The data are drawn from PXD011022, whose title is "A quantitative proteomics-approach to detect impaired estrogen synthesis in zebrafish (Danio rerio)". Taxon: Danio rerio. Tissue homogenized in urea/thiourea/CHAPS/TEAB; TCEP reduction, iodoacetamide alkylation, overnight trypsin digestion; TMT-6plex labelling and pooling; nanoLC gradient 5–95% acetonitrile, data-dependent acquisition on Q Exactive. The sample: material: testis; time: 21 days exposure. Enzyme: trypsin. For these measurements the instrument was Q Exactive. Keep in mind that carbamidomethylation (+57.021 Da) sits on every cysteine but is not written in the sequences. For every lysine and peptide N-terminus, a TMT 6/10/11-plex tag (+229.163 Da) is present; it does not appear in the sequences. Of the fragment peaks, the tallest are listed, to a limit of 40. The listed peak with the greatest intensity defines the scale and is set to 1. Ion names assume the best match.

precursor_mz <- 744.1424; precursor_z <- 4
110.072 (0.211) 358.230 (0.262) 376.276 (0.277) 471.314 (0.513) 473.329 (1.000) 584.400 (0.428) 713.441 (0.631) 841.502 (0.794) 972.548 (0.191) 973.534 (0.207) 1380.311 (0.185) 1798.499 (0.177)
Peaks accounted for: 110.07 is immonium H | 358.23 is b1 | 376.28 is y1 | 471.31 is b2 | 473.33 is y2 | 584.40 is b3 | 713.44 is b4 | 841.50 is b5 | 972.55 is b6
Sequences that fit:
1. QIIEQMVIDEELLGDGHSYTPK (0.90)
Mods: only the fixed ones; Chemical formula: C126[13C]8H215N29[15N]2O42S; Bond coverage: 8 of 21; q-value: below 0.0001; From protein: Proteasome subunit beta (psmb4, A8E7N8); Protein positions: 102-123; Precursor neutral mass: 2972.540 Da